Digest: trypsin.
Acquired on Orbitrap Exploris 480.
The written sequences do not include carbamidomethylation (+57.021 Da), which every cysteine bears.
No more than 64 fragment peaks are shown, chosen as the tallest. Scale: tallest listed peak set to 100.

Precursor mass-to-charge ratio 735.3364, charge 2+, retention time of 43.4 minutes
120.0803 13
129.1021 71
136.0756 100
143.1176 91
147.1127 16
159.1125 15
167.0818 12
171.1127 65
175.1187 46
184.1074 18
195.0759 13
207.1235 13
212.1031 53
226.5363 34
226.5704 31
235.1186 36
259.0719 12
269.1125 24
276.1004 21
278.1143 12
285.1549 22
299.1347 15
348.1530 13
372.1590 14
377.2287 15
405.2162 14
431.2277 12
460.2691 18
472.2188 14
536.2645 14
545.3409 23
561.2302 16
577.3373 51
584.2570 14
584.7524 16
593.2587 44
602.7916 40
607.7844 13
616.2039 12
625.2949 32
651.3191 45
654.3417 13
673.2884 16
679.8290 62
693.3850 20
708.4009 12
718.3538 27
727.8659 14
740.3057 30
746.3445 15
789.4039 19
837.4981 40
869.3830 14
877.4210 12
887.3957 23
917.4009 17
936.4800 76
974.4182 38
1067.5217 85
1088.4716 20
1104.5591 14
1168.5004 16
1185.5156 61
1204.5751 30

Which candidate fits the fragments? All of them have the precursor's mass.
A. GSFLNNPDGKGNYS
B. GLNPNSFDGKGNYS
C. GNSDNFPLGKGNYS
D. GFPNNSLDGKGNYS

Final answer: B, GLNPNSFDGKGNYS. Matched b and y ions stand at 3 for A, 9 for B, 2 for C and 3 for D.

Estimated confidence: high, 99%
Annotated peaks: 136.0756: immonium Y; 143.1176: a2; 171.1127: b2; 1185.5156: y11; 593.2587: y11^2; 974.4182: y9; 625.2949: y6; 269.1125: y2; 887.3957: y8; 285.1549: b3; 1088.4716: y10; 1168.5004: y11-NH3; 561.2302: internal PNSFD; 584.7524: y11-NH3^2; 299.1347: internal PNS; 584.2570: y11-H2O^2; 869.3830: y8-H2O; 120.0803: immonium F